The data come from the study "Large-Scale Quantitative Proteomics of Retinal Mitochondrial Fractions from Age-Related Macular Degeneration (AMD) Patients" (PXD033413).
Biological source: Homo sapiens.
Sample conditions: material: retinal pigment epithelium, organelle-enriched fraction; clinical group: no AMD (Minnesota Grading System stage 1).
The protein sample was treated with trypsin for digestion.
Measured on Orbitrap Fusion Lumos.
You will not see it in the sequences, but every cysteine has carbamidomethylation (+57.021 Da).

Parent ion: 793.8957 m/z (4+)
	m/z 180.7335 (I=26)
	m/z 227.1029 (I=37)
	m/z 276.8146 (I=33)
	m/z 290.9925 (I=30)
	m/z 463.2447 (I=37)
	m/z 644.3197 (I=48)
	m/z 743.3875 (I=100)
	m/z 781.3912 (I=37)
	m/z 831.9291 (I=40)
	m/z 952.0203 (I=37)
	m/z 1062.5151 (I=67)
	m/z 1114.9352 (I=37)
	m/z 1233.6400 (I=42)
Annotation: y8 = 1062.5151; y13^2 = 781.3912; b5 = 644.3197; b6 = 743.3875; PE internal = 227.1029
Matches:
* NRFPEVPEAACQLVSLEGLSLYHNCLR | toss-up